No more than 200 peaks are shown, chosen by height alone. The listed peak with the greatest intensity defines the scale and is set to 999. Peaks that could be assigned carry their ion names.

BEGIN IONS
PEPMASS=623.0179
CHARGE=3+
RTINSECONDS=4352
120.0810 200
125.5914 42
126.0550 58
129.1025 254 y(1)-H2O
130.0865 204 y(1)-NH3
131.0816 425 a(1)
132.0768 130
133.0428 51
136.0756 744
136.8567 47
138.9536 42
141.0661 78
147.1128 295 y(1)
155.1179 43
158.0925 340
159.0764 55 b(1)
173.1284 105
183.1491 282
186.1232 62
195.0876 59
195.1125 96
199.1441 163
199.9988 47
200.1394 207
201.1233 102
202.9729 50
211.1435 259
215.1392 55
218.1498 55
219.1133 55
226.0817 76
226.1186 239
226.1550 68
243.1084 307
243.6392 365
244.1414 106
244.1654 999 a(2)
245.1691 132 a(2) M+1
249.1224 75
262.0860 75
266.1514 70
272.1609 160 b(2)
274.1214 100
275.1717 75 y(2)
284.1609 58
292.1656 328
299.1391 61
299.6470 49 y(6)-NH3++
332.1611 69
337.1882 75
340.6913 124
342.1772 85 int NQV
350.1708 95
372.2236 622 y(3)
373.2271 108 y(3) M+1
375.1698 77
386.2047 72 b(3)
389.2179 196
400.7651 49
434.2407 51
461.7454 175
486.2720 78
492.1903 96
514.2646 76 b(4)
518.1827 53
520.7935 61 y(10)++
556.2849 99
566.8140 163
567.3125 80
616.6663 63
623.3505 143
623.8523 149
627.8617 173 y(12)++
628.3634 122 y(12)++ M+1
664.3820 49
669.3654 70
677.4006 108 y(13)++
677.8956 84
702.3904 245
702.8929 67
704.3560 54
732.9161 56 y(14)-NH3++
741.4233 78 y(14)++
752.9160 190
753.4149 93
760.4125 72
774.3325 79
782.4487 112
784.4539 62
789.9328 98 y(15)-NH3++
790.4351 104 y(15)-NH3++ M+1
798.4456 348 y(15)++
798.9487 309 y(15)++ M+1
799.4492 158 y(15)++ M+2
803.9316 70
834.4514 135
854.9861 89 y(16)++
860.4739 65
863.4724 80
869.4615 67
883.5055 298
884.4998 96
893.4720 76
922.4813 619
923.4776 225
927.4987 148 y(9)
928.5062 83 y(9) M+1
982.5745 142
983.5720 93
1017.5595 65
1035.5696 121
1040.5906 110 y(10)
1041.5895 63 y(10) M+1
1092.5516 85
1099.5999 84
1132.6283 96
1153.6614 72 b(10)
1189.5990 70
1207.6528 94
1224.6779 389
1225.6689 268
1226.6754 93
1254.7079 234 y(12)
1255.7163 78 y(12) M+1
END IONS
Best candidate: [+57.0215]-TINQVTLLGRVGADPQK
Match probability: 85%
Close rivals: something unlisted (15%)
Chemical formula: C80H139N25O26; Monoisotopic mass: 1866.0323 Da; Mass error: -0.2 ppm; Matched intensity: 34%; From protein: Single-stranded DNA-binding protein, mitochondrial (LOC113508427, A0A7E5X262); Location: 35-51; Protein's organism: Trichoplusia ni; Neutral mass: 1866.032 Da

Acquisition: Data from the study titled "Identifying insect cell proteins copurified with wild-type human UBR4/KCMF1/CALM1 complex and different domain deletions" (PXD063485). Taxon: Trichoplusia ni. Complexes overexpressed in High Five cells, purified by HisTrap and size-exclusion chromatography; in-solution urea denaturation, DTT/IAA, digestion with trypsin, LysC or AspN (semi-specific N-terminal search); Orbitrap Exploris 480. Recorded for this sample: strain: High Five cells; material: purified recombinant human UBR4/KCMF1/CALM1 complex with copurified insect proteins; extract: HisTrap affinity and size-exclusion purification. Digest: trypsin. Instrument and fragmentation method: Orbitrap Exploris 480, HCD.